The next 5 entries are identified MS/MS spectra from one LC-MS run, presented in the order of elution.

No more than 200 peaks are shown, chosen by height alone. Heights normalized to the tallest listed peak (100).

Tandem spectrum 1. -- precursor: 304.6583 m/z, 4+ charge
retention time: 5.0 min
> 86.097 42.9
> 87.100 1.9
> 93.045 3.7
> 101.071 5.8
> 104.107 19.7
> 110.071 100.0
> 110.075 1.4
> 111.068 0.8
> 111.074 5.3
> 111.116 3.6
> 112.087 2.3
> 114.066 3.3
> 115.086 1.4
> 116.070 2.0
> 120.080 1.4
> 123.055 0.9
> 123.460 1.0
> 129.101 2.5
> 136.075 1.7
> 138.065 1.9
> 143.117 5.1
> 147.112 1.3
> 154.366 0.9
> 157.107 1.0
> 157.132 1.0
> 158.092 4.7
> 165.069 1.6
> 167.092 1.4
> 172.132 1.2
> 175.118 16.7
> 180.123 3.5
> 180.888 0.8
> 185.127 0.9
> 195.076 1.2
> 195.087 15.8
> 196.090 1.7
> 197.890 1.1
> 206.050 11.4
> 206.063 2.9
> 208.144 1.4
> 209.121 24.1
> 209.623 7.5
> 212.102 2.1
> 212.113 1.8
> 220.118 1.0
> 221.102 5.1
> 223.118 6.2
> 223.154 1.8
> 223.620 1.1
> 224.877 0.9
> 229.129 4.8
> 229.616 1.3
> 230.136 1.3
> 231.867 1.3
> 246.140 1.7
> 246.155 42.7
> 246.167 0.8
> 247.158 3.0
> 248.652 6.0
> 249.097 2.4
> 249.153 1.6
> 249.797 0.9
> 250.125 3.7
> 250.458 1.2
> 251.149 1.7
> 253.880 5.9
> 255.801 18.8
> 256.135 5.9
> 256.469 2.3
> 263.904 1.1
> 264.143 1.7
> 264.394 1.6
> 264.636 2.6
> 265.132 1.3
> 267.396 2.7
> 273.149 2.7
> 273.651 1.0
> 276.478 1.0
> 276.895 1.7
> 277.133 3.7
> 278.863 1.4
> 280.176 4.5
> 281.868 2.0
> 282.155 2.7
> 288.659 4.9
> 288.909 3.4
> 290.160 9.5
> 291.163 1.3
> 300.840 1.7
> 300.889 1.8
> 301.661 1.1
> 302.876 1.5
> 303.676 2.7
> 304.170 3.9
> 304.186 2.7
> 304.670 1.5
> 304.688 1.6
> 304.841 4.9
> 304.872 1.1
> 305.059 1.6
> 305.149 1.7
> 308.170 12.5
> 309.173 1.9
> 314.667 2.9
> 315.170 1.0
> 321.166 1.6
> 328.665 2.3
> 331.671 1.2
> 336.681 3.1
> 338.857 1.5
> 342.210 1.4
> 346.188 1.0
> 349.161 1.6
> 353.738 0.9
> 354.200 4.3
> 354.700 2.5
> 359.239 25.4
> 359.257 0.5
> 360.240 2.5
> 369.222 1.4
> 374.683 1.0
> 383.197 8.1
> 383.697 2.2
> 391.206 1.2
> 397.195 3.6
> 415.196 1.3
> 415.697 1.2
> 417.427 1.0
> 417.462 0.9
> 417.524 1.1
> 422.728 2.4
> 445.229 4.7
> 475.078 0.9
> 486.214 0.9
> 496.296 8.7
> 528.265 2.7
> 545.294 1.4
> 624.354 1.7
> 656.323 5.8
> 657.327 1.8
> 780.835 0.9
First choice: HGIHM(ox)QHIAR
Probability correct: 99%
Alternative assignments: nothing close
Mass error: -4.1 ppm
Intensity explained: 57%
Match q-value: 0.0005
Residues the ladder does not order: H1-G2
Peak identities: y1 at 175.12 | y2 at 246.16 | y3 at 359.24 | y3²⁺ at 180.12 | y4 at 496.30 | y4²⁺ at 248.65 | y5 at 624.35 | b2 at 195.09 | b3 at 308.17 | b4 at 445.23 | b4²⁺ at 223.12 | y1-H2O at 157.11 | y1-NH3 at 158.09 | y2-NH3 at 229.13 | y3-NH3 at 342.21 | b3-H2O at 290.16 | b5-CH4SO at 528.27 | b6-CH4SO at 656.32 | a2 at 167.09 | a3 at 280.18 | precursor-CH4SO⁴⁺ at 288.66 | internal-IA-CO at 157.13 | internal-IA at 185.13 | internal-IH-CO at 223.15 | internal-IH at 251.15 | imm L/I at 86.10 | imm Q at 101.07 | imm H at 110.07 | imm R-NH3 at 112.09 | imm L/I iso1 at 87.10 | imm H iso1 at 111.07 | b2 iso1 at 196.09 | b4²⁺ iso1 at 223.62 | y2 iso1 at 247.16 | y4²⁺ iso1 at 249.15 | precursor-CH4SO⁴⁺ iso1 at 288.91 | b3-H2O iso1 at 291.16 | b3 iso1 at 309.17 | y3 iso1 at 360.24 | b6-CH4SO iso1 at 657.33

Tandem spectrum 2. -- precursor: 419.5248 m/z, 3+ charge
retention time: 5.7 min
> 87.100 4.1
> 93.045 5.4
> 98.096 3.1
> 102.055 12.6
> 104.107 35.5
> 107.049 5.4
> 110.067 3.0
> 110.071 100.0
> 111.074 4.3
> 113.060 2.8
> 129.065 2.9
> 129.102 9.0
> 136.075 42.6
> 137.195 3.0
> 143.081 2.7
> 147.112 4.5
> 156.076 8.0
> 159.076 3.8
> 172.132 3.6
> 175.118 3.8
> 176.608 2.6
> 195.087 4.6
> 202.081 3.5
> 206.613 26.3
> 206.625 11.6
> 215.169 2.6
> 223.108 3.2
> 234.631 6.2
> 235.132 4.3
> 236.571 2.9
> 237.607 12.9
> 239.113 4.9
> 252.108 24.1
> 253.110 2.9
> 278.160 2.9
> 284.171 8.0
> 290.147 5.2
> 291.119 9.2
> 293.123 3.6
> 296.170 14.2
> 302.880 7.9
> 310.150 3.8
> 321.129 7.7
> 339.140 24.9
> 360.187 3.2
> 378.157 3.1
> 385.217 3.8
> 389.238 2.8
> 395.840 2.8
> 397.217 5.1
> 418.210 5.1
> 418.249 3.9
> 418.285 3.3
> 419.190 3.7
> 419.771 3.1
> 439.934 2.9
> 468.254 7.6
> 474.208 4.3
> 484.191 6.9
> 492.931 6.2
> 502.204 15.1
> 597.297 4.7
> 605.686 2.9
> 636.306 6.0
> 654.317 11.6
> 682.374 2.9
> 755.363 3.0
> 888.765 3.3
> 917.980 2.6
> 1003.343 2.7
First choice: TSAEIDGDFSSK
Probability correct: 85%
Alternative assignments: none of these (15%)
Mass error: -3.4 ppm
Intensity explained: 7%
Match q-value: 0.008
Residues the ladder does not order: T1-I5, D6-D8, F9-S11
Peak identities: y1 at 147.11 | y4 at 468.25 | y4²⁺ at 234.63 | y7²⁺ at 378.16 | y1-H2O at 129.10 | imm E at 102.06

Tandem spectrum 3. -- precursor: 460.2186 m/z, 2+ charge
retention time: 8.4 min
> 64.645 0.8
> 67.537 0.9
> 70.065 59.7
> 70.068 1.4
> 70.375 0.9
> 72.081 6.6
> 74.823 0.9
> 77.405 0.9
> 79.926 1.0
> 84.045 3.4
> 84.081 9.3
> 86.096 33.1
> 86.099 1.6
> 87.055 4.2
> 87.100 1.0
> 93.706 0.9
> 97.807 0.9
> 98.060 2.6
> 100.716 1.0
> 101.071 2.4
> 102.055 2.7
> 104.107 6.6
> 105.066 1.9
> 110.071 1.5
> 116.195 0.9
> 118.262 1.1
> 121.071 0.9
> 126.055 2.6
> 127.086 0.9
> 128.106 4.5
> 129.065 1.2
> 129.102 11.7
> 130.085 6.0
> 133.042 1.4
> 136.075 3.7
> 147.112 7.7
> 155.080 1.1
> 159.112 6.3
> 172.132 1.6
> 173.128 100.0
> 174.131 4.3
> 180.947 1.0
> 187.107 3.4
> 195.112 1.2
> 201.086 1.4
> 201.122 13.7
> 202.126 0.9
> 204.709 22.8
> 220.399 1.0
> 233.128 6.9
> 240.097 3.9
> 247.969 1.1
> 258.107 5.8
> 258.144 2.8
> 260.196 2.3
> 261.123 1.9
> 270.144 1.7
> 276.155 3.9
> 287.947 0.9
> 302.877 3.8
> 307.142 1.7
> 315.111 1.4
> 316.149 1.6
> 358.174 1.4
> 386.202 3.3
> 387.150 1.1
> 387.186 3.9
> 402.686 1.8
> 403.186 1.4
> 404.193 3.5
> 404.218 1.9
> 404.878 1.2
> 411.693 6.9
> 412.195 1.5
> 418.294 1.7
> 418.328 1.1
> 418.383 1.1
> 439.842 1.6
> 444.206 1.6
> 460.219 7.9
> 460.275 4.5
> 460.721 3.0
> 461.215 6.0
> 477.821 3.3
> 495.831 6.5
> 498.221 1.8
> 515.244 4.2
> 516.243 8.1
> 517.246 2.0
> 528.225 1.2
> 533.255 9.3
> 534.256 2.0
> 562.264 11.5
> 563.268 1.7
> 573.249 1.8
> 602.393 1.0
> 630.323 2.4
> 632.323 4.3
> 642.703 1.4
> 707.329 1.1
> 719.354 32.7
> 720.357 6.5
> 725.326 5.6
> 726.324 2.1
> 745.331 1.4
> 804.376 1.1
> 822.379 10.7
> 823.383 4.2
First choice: KEEEGAEK
Probability correct: 85%
Alternative assignments: none of these (15%)
Mass error: -7.4 ppm
Intensity explained: 15%
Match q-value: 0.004
Residues the ladder does not order: K1-E2, E4-G5
Peak identities: y1 at 147.11 | y2 at 276.16 | y5 at 533.26 | b2 at 258.14 | b3 at 387.19 | b5 at 573.25 | y1-H2O at 129.10 | y1-NH3 at 130.09 | y4-H2O at 386.20 | y5-H2O at 515.24 | b4-H2O at 498.22 | precursor²⁺ at 460.22 | imm E-H2O at 84.05 | imm K-NH3 at 84.08 | imm E at 102.06 | precursor²⁺ iso1 at 460.72 | y5 iso1 at 534.26

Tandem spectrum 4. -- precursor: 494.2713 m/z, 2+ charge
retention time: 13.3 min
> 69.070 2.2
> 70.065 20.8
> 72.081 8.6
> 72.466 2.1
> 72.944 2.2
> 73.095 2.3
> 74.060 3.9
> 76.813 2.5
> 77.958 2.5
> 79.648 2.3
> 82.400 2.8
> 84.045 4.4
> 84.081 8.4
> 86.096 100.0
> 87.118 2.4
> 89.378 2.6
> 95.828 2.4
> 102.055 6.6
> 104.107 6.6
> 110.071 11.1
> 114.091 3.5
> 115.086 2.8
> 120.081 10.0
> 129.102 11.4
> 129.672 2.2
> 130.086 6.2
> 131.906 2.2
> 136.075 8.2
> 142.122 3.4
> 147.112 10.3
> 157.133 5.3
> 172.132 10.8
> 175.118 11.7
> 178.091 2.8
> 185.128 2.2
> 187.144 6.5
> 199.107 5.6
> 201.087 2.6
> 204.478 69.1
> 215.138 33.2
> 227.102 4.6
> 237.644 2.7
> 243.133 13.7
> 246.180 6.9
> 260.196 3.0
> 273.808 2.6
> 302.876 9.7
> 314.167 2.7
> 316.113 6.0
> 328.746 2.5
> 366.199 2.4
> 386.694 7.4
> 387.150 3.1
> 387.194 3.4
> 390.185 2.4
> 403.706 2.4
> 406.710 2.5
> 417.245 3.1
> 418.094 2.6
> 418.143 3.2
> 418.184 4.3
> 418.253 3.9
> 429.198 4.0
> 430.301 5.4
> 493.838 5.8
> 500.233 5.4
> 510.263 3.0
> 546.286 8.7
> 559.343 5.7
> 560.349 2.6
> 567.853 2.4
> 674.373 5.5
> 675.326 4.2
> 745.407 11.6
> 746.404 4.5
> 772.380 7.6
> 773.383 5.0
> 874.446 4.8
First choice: LEADALEVK
Probability correct: 99%
Alternative assignments: nothing close
Mass error: -0.4 ppm
Intensity explained: 45%
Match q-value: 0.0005
Residues the ladder does not order: L6-E7
Peak identities: y1 at 147.11 | y2 at 246.18 | y5 at 559.34 | y6 at 674.37 | y7 at 745.41 | y8 at 874.45 | b2 at 243.13 | b3 at 314.17 | b4 at 429.20 | b5 at 500.23 | y1-H2O at 129.10 | y1-NH3 at 130.09 | a2 at 215.14 | internal-EAD at 316.11 | internal-EADA at 387.15 | imm V at 72.08 | imm E-H2O at 84.05 | imm K-NH3 at 84.08 | imm L/I at 86.10 | imm E at 102.06 | y5 iso1 at 560.35 | y7 iso1 at 746.40

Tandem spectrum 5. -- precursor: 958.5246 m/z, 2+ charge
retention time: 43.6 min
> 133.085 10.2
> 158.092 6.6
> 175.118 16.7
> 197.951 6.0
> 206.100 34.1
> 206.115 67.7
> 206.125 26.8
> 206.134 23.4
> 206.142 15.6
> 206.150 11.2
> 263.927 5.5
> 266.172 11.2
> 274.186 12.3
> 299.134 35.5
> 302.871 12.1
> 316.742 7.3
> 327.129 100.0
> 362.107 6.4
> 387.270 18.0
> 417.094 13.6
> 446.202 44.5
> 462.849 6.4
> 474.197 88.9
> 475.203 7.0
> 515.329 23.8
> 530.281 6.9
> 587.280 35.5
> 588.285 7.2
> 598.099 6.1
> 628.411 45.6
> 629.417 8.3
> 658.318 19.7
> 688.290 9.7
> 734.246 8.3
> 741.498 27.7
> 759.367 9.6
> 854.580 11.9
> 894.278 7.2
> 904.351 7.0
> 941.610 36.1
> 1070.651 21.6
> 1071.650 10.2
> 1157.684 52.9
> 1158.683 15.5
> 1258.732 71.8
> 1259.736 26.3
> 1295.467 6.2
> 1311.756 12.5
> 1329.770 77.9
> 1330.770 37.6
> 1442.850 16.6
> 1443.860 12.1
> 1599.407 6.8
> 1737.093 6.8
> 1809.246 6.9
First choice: (pyro)-QSGAFLATSESLILQLVR
Probability correct: 99%
Alternative assignments: nothing close
Mass error: -3.6 ppm
Intensity explained: 73%
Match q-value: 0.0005
Residues the ladder does not order: Q1-A4
Peak identities: y1 at 175.12 | y2 at 274.19 | y3 at 387.27 | y4 at 515.33 | y5 at 628.41 | y6 at 741.50 | y7 at 854.58 | y8 at 941.61 | y9 at 1070.65 | y10 at 1157.68 | y11 at 1258.73 | y12 at 1329.77 | y13 at 1442.85 | b4 at 327.13 | b5 at 474.20 | b6 at 587.28 | b7 at 658.32 | b8 at 759.37 | y1-NH3 at 158.09 | y12-H2O at 1311.76 | a4 at 299.13 | a5 at 446.20 | b5 iso1 at 475.20 | b6 iso1 at 588.29 | y5 iso1 at 629.42 | y9 iso1 at 1071.65 | y10 iso1 at 1158.68 | y11 iso1 at 1259.74 | y12 iso1 at 1330.77 | y13 iso1 at 1443.86

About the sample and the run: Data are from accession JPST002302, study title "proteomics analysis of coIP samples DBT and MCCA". Organism of origin: Mus musculus. The sample: genotype: wild type; treatment: anti-DBT antibody pull-down. Digested with trypsin. For these measurements the instrument was Q Exactive and fragmentation was done by HCD.